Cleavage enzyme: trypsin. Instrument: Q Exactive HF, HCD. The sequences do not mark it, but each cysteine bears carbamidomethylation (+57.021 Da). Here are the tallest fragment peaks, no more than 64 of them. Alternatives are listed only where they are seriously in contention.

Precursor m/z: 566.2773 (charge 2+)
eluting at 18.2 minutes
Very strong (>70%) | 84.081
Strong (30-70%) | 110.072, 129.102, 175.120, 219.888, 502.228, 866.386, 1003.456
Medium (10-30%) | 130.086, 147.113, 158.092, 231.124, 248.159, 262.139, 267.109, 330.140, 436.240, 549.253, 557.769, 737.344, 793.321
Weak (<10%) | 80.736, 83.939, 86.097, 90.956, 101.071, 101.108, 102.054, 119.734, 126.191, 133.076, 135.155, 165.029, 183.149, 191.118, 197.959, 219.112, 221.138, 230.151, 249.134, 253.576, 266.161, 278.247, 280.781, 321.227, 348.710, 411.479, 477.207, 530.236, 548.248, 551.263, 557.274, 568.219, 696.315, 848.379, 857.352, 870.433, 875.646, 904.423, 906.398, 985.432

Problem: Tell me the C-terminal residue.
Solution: The residue is lysine (K).

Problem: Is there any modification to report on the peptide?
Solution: No reportable modification.

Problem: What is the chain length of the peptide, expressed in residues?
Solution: Its length is 9 residues.

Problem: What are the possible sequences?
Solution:
- KHEWDSTTK	0.99

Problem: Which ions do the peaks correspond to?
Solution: 84.08 is imm. K-NH3; 101.11 is a1; 102.05 is imm. E; 110.07 is imm. H; 129.10 is y1-H2O; 130.09 is y1-NH3; 147.11 is y1; 230.15 is y2-H2O; 248.16 is y2; 249.13 is b2-NH3; 266.16 is b2; 436.24 is y4; 502.23 is y8++; 551.26 is y5; 557.27 is p-H2O++; 557.77 is p-NH3++; 696.32 is b5; 737.34 is y6; 848.38 is y7-H2O; 866.39 is y7; 985.43 is b8; 1003.46 is y8

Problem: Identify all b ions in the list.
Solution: b2, b5 and b8.

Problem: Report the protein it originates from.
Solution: Spectrin beta chain (beta-Spec, Q00963), residues 2157 to 2165 (shared; other genes: 1).